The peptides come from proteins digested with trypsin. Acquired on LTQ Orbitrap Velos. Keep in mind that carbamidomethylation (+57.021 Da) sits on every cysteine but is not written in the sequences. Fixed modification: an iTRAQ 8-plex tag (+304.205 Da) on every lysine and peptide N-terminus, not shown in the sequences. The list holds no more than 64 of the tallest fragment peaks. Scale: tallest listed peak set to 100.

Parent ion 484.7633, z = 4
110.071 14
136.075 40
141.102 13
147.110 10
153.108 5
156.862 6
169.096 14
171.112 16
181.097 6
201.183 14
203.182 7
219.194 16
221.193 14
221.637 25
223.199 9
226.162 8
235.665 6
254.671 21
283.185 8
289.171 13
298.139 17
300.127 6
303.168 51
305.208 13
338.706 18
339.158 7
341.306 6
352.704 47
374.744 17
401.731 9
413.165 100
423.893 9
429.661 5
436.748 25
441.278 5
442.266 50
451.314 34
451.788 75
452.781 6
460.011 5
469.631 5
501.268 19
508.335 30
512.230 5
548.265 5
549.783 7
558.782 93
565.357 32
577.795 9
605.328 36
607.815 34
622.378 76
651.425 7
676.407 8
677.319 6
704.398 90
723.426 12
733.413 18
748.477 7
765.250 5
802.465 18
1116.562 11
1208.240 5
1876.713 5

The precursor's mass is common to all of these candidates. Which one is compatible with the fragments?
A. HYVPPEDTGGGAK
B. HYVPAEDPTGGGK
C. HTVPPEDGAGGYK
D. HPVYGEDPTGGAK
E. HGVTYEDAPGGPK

(B)

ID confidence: 99%
Matched peaks: 451.31 [y1], 226.16 [y1++], 508.34 [y2], 254.67 [y2++], 565.36 [y3], 283.19 [y3++], 622.38 [y4], 723.43 [y5], 442.27 [b1], 221.64 [b1++], 605.33 [b2], 303.17 [b2++], 704.40 [b3], 352.70 [b3++], 436.75 [b5++], 501.27 [b6++], 1116.56 [b7], 558.78 [b7++], 802.47 [y6-H2O], 401.73 [y6-H2O++], 607.82 [y10-H2O++], 549.78 [b7-H2O++], 676.41 [a3], 141.10 [internal PA-CO], 169.10 [internal PA], 298.14 [internal PAE], 413.17 [internal PAED], 110.07 [imm. H], 136.08 [imm. Y], 305.21 [cleaved tag]